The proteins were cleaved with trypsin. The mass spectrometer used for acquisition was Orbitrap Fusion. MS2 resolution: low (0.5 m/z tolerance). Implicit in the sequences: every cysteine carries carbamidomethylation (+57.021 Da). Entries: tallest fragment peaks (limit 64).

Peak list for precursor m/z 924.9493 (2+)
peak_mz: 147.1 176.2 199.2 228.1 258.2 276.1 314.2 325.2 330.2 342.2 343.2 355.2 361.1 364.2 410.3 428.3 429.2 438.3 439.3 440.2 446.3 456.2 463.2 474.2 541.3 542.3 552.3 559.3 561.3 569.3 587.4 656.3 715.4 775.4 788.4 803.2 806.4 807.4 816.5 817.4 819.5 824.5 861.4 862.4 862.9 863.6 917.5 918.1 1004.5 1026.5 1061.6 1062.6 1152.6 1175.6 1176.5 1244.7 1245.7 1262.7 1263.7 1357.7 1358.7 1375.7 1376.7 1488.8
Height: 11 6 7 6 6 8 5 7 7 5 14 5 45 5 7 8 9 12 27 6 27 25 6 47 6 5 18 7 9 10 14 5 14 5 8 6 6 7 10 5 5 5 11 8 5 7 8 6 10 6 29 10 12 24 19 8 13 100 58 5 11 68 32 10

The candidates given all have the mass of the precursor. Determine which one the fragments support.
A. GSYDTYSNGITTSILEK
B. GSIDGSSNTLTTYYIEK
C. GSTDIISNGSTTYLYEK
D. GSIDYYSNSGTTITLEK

C
The number of matched b and y ions is 2 for A, 9 for B, 17 for C and 4 for D.

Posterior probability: 99%
Assigned peaks:
y1	147.1
b3-H2O	228.1
y2-H2O	258.2
y2	276.1
b4-H2O	343.2
b4	361.1
y3	439.3
y3 13C	440.2
a5	446.3
b5-H2O	456.2
b5	474.2
y4	552.3
a6	559.3
b6-H2O	569.3
b6	587.4
b7-H2O	656.3
y5	715.4
b8	788.4
y6	816.5
y7	917.5
y8	1004.5
y9	1061.6
y9 13C	1062.6
y10	1175.6
y10 13C	1176.5
y11-H2O	1244.7
y11-NH3	1245.7
y11	1262.7
y11 13C	1263.7
y12-H2O	1357.7
y12-NH3	1358.7
y12	1375.7
y12 13C	1376.7
y13	1488.8